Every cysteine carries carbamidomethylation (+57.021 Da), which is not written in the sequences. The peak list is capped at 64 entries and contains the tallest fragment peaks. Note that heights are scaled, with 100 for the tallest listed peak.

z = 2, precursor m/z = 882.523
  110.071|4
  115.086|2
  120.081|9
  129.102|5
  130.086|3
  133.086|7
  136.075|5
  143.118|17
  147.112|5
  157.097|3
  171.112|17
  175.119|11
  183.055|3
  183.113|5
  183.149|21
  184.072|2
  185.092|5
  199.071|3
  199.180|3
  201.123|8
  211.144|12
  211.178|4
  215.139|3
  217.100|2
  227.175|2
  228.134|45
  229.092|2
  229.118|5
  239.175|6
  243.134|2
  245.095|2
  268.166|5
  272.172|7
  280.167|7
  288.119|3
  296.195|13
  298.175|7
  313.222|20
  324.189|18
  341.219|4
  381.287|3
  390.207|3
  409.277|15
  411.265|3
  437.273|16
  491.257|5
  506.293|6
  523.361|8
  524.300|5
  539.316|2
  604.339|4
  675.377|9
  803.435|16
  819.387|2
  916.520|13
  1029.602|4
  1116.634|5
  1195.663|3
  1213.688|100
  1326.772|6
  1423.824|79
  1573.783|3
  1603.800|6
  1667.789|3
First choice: GLGLPLPSLLQALTNTR - 99%
Chemical formula: C79H138N22O23; Calculated monoisotopic mass: 1763.0305 Da; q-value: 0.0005; Stretches of unproven order: G1-L2, N15-T16
Identified fragments:
  143.118 a2
  157.097 PS-CO internal
  171.112 b2
  175.119 y1
  183.113 SL-H2O internal
  183.149 LP-CO internal
  185.092 PS internal
  199.180 LL-CO internal
  201.123 SL internal
  211.144 LP internal
  215.139 LT internal
  227.175 LL internal
  228.134 b3
  268.166 GLP internal
  280.167 LPS-H2O internal
  298.175 LPS internal
  313.222 a4
  341.219 b4
  390.207 y3
  491.257 y4
  539.316 PSLLQ internal
  604.339 y5
  675.377 y6
  803.435 y7
  916.520 y8
  1029.602 y9
  1116.634 y10
  1213.688 y11
  1326.772 y12
  1423.824 y13

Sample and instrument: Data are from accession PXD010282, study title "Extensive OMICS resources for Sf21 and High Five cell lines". Organisms in this study: Spodoptera frugiperda and Trichoplusia ni. Cleavage enzyme: trypsin. The peak lists were processed by MaxQuant, which moves fragments of known charge to their 1+ m/z.